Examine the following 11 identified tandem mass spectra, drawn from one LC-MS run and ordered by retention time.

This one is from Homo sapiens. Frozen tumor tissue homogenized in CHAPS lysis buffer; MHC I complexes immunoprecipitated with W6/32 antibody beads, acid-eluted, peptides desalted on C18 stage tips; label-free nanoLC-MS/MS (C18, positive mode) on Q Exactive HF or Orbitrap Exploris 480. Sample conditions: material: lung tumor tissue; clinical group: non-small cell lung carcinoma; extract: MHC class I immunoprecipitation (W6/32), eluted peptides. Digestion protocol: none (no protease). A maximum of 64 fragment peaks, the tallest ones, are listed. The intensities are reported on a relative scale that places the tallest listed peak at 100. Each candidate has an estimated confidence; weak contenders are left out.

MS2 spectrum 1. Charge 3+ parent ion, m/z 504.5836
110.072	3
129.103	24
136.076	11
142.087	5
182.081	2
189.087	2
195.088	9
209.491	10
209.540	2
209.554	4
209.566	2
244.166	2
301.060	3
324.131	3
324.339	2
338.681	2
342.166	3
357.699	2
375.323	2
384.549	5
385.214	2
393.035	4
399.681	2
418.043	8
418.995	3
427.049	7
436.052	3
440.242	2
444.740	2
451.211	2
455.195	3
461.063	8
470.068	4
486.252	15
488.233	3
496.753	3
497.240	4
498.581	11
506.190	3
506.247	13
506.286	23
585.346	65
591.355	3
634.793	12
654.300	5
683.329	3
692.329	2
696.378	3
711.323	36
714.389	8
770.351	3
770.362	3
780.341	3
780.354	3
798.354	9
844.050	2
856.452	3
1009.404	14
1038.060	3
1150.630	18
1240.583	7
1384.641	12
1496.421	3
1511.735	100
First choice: GRYYGGGSEGGRAPK
Confidence: probable, 90%
Fragment matches:
y1-H2O 129.10
Y immonium 136.08
y2 244.17
y7++ 357.70
b8++ 399.68
b9-H2O++ 455.20
prec-H2O+++ 498.58
y6 585.35
b13++ 634.79
b6 654.30
a7 683.33
y7-H2O 696.38
b7 711.32
y7 714.39
a8 770.36
b8-H2O 780.34
b8 798.35
prec 1511.74

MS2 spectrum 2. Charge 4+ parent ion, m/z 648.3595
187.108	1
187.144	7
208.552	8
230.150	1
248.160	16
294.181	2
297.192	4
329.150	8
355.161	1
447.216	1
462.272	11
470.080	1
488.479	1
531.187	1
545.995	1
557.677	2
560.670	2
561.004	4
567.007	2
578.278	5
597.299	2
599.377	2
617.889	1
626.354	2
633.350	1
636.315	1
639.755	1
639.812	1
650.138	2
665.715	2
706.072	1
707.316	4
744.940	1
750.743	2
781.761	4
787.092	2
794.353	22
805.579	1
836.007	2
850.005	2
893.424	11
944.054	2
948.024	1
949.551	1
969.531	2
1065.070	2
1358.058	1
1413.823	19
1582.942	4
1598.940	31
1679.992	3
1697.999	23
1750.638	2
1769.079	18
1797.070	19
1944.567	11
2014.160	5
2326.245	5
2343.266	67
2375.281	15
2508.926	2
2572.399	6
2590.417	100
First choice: TIQKTTTRRIVDGKVVSETNDTK
Confidence: probable, 90%
Fragment matches:
internal VS 187.11
a2 187.14
y2-H2O 230.15
y2 248.16
y8++ 447.22
y5 578.28
y6 707.32
b21+++ 781.76
y7 794.35
y8 893.42
b12 1413.82
b14 1598.94
b15-H2O 1679.99
b15 1698.00
a16 1769.08
b16 1797.07
b21-NH3 2326.25
b21 2343.27
prec 2590.42

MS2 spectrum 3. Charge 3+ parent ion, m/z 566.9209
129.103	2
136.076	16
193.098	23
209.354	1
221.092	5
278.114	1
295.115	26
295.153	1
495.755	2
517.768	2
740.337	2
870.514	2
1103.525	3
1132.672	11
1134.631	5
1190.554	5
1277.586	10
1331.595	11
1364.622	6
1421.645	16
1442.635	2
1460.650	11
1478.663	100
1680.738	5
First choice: GYGGSSSSSSYGSGRRF
Confidence: probable, 90%
Fragment matches:
Y immonium 136.08
a2 193.10
b2 221.09
b3 278.11
y10 1103.53
y11 1190.55
y12 1277.59
y13 1364.62
y14 1421.65
y15-H2O 1460.65
y15 1478.66

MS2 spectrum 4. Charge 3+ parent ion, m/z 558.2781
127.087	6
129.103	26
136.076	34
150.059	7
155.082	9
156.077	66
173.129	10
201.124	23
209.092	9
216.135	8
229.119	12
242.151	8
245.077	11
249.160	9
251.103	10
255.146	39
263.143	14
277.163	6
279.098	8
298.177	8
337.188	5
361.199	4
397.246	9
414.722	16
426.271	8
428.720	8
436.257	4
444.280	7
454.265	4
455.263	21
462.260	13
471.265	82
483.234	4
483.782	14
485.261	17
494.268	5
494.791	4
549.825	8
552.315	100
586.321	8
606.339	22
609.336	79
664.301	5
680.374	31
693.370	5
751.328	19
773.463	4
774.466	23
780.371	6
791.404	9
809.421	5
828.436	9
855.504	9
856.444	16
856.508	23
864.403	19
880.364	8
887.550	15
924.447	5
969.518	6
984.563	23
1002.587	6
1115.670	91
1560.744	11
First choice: ISKQEYDEAGPSIVH
Confidence: confident, 99%
Fragment matches:
internal GP-CO 127.09
Y immonium 136.08
internal GP 155.08
y1 156.08
a2 173.13
b2 201.12
internal SK 216.14
internal DE 245.08
internal YD-CO 251.10
y2 255.15
internal YD 279.10
internal PSI 298.18
internal PSIV 397.25
y4 455.26
y5 552.32
b5 586.32
y6 609.34
y12-NH3++ 664.30
y7 680.37
y14++ 780.37
y8-H2O 791.40
y8 809.42
y9 924.45

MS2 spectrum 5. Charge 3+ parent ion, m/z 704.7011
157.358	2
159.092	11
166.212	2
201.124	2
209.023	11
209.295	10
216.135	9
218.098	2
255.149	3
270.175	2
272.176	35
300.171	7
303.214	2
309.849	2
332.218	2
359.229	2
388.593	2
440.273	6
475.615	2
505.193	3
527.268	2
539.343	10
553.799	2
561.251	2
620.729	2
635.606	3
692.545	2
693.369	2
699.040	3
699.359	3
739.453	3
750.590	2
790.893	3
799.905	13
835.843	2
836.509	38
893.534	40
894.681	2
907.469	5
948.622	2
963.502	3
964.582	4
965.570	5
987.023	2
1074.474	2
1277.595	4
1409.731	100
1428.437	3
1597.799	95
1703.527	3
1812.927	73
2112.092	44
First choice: WISKPEYDEAGPSIVHRK
Confidence: confident, 99%
Fragment matches:
W immonium 159.09
internal IS 201.12
internal SK 216.14
y4++ 270.18
a2 272.18
b2 300.17
y2 303.21
y3 440.27
internal PEYD 505.19
y4 539.34
y6 739.45
y14-NH3++ 790.89
y7 836.51
y8 893.53
y17++ 963.50
y9 964.58
y14 1597.80
y16 1812.93
prec 2112.09

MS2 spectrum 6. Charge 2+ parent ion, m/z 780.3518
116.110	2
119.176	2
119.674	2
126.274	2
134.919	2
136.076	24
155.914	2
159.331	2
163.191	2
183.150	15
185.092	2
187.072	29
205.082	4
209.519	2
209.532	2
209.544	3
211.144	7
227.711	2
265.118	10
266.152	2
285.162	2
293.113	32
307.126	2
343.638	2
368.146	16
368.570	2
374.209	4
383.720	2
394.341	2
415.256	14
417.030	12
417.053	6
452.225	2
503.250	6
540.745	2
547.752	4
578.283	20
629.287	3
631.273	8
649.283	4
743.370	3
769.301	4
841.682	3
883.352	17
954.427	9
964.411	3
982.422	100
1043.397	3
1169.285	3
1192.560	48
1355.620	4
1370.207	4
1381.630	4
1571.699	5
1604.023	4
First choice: DSGDGVTHNVPIYEG
Confidence: probable, 90%
Fragment matches:
Y immonium 136.08
internal PI-CO 183.15
y2-H2O 187.07
y2 205.08
internal PI 211.14
internal YE-CO 265.12
internal YE 293.11
y3 368.15
internal PIY 374.21
internal VTHN 452.23
internal PIYE 503.25
y5 578.28
b9 883.35
a10 954.43
b10-H2O 964.41
b10 982.42
b12 1192.56
b13 1355.62

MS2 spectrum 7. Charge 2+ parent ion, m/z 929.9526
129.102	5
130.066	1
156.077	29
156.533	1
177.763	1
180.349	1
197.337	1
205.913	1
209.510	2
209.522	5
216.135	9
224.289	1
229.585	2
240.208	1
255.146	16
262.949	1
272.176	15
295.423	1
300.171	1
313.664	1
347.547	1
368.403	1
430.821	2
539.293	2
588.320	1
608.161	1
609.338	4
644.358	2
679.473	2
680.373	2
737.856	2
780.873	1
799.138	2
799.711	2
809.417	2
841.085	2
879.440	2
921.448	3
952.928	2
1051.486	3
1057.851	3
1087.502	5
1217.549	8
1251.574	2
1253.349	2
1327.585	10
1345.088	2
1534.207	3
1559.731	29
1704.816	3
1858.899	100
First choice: WISKQEYDEAGPSIVH
Confidence: probable, 90%
Fragment matches:
y1 156.08
y2 255.15
a2 272.18
b2 300.17
y6 609.34
y7 680.37
y8 809.42
prec-NH3++ 921.45
y10 1087.50
y12-NH3 1327.59
y14 1559.73
prec 1858.90

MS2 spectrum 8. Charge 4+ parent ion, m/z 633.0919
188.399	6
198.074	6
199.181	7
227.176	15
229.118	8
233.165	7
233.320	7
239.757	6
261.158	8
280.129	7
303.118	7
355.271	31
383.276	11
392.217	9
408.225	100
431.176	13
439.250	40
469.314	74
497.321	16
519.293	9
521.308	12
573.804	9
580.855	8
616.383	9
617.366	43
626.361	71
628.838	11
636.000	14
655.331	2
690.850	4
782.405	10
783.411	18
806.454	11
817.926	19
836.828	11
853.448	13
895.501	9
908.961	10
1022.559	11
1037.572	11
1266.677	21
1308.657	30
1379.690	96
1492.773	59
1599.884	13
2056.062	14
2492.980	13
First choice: RIINEPTAAAIAYGLDKREGEKN
Confidence: probable, 90%
Fragment matches:
internal II-CO 199.18
internal II 227.18
internal LD 229.12
y2 261.16
b3 383.28
b8-H2O++ 439.25
b4 497.32
b10++ 519.29
b5 626.36
prec-NH3++++ 628.84
y14++ 782.41
b7-H2O 806.45
y15++ 817.93
y16++ 853.45
b8 895.50
b10 1037.57
y11 1308.66
y12 1379.69
y13 1492.77

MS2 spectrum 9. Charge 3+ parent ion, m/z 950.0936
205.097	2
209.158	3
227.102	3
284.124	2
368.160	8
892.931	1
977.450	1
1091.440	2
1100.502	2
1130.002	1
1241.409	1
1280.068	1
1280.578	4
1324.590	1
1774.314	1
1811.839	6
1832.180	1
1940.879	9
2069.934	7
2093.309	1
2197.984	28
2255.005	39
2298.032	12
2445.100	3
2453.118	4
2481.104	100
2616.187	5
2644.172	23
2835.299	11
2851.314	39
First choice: DSDAASQRMEPRAPWIEQEGPEYW
Confidence: probable, 90%
Fragment matches:
y1 205.10
internal EP 227.10
internal EGP 284.12
y2 368.16
b10 1091.44
b16 1811.84
b17 1940.88
b19 2197.98
b20 2255.01
a22 2453.12
b22 2481.10
a23 2616.19
b23 2644.17

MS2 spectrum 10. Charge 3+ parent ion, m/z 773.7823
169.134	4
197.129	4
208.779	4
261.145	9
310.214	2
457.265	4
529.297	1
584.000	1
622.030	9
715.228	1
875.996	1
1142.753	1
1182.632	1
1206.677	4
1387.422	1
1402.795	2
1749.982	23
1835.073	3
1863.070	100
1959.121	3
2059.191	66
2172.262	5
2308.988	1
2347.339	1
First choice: LSEKAKPALEDLRQGLLPVLE
Confidence: probable, 90%
Fragment matches:
internal PV-CO 169.13
internal PV 197.13
y2 261.15
internal LPV 310.21
y4 457.27
b5 529.30
b11 1182.63
b16 1749.98
a17 1835.07
b17 1863.07
b19 2059.19
b20 2172.26

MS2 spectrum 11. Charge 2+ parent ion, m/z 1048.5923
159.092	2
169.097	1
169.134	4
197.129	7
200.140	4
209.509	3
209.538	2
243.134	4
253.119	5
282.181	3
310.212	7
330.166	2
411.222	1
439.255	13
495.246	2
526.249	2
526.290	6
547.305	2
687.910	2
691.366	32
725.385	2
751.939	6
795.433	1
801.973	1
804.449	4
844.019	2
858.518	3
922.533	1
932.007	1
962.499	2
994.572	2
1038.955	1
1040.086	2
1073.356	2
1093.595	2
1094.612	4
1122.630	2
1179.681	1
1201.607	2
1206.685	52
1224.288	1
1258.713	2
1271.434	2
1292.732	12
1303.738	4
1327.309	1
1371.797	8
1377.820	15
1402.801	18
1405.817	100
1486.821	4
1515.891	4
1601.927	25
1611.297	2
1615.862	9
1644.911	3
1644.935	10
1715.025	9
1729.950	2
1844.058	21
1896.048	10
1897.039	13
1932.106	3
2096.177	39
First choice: AKPALEDLRQGLLPVLESF
Confidence: confident, 99%
Fragment matches:
internal PA 169.10
internal PV-CO 169.13
internal PV 197.13
b2 200.14
internal LE 243.13
y2 253.12
internal PAL 282.18
internal LPV 310.21
internal LES 330.17
internal PALE 411.22
internal PVLE 439.26
y4 495.25
internal PALED 526.25
internal PVLES 526.29
y6 691.37
b7 725.39
b14++ 751.94
y7 804.45
b17++ 922.53
b9 994.57
prec-NH3++ 1040.09
b10 1122.63
y11 1258.71
b12 1292.73
y12 1371.80
a13 1377.82
b13 1405.82
y13 1486.82
b15 1601.93
y14 1615.86
b16 1715.03
b17 1844.06
y17 1897.04
prec 2096.18